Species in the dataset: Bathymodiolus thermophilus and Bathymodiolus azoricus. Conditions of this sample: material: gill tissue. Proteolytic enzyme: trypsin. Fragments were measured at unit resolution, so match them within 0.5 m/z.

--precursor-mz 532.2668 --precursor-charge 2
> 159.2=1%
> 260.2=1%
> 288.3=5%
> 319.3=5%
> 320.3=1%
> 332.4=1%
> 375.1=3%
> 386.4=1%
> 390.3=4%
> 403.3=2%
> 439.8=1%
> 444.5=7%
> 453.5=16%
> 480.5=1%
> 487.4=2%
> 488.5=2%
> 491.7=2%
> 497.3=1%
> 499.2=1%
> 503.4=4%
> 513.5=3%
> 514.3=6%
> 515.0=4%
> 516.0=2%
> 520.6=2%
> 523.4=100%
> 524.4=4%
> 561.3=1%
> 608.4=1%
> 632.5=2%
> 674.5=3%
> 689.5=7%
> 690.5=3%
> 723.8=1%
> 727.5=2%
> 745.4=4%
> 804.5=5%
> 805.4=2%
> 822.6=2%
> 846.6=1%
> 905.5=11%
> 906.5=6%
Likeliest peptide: SATDGEIATAK (99%)
Mods: none
Elemental formula: C43H74N12O19
Monoisotopic mass: 1062.5193 Da
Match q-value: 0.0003
Neutral mass: 1062.519 Da
Peak identities:
319.3: y3
390.3: y4
503.4: y5
632.5: y6
689.5: y7
804.5: y8
905.5: y9
453.5: y9 2+
375.1: b4
561.3: b6
674.5: b7
745.4: b8
523.4: p-H2O 2+
690.5: y7 isotope
805.4: y8 isotope
906.5: y9 isotope